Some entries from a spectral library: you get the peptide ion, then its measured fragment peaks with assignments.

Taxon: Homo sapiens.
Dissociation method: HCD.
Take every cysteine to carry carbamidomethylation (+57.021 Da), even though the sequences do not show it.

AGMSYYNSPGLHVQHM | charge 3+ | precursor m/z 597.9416
(110.07, 19) "imm. H"
(113.07, 9)
(129.07, 12) "b2"
(136.08, 72) "imm. Y"
(161.08, 8) "int(GM-CO)"
(174.09, 6) "int(NS-CO)"
(189.07, 6) "int(GM)"
(191.09, 10) "int(MS-CO)"
(202.08, 11) "int(NS)"
(215.09, 9)
(219.08, 15) "int(MS)"
(223.11, 46) "int(SY-CO)"
(233.09, 8) "int(SY-H2O)"
(247.11, 7)
(251.10, 23) "int(SY)"
(258.09, 6) "int(GMS-H2O)"
(260.11, 13) "b3"
(276.10, 10) "int(GMS)"
(278.12, 30) "int(YN)"
(287.12, 32) "y2"
(299.14, 28) "int(YY-CO)"
(302.12, 6)
(327.14, 12) "int(YY)"
(329.13, 12) "b4-H2O"
(347.14, 15) "b4"
(361.15, 10)
(364.13, 6)
(365.15, 16) "int(YNS)"
(365.20, 6) "int(HVQ)"
(379.22, 12)
(397.17, 7) "y3-H2O"
(398.15, 9) "y3-NH3"
(405.23, 5) "int(PGLH)"
(414.17, 7) "int(SYY)"
(415.18, 11) "y3"
(441.18, 7) "int(YYN)"
(459.74, 43) "y8++"
(464.20, 6)
(494.25, 8) "y9-H2O++"
(503.25, 29) "y9++"
(504.30, 10)
(514.25, 15) "y4"
(551.27, 7) "y10-H2O++"
(551.77, 11) "y10-NH3++"
(560.28, 22) "y10++"
(567.29, 6)
(632.36, 10) "int(PGLHVQ)"
(632.80, 6) "y11-H2O++"
(633.29, 13) "y11-NH3++"
(641.81, 43) "y11++"
(651.31, 27) "y5"
(714.83, 6) "y12-NH3++"
(723.34, 17) "y12++"
(757.85, 6) "y13-H2O++"
(758.34, 11) "y13-NH3++"
(766.86, 19) "y13++"
(767.36, 21) "y13++ M+1"
(769.42, 11)
(821.41, 17) "y7"
(918.47, 100) "y8"
(1005.50, 28) "y9"
(1102.52, 7) "y10-NH3"
(1119.55, 24) "y10"
(1282.61, 10) "y11"
Confidence: confident

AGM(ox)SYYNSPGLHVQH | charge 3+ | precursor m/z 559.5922
(110.07, 35) "imm. H"
(124.04, 15)
(129.07, 14) "b2"
(131.12, 29)
(136.08, 81) "imm. Y"
(141.07, 8)
(156.08, 68) "y1"
(188.04, 9)
(202.08, 11) "int(NS)"
(205.07, 14) "int(GM(ox))"
(212.10, 8) "b3-CH4SO"
(223.11, 42) "int(SY-CO)"
(225.13, 24)
(233.09, 10) "int(SY-H2O)"
(235.08, 12) "int(M(ox)S)"
(242.15, 90)
(251.10, 20) "int(SY)"
(260.64, 8) "y4++"
(261.09, 9)
(266.13, 8) "y2-H2O"
(267.11, 15) "y2-NH3"
(276.10, 19) "b3"
(278.12, 30) "int(YN)"
(284.14, 11) "y2"
(292.10, 8) "int(GM(ox)S)"
(299.14, 23) "int(YY-CO)"
(327.14, 9) "int(YY)"
(345.13, 10) "b4-H2O"
(361.15, 8)
(363.13, 8) "b4"
(365.15, 11) "int(YNS)"
(383.21, 16) "y3"
(394.22, 59) "y7++"
(396.16, 10)
(398.14, 8) "int(M(ox)SY)"
(405.23, 11) "int(PGLH)"
(428.73, 12) "y8-H2O++"
(437.73, 22) "y8++"
(486.25, 10) "y9-NH3++"
(493.26, 21)
(494.76, 14) "y9++"
(504.30, 17) "int(PGLHV)"
(508.19, 9) "b5-H2O"
(520.27, 29) "y4"
(547.29, 42)
(567.78, 11) "y10-NH3++"
(576.29, 26) "y10++"
(632.36, 18) "int(PGLHVQ)"
(633.35, 16) "y5"
(657.82, 8) "y11++"
(658.32, 9) "y11++ M+1"
(660.37, 19)
(661.38, 22)
(690.37, 20) "y6"
(692.83, 8) "y12-NH3++"
(701.34, 9) "y12++"
(701.84, 10) "y12++ M+1"
(775.40, 27)
(776.40, 39)
(787.43, 85) "y7"
(874.47, 65) "y8"
(875.47, 100)
(986.51, 14)
(988.50, 21) "y9"
Confidence: confident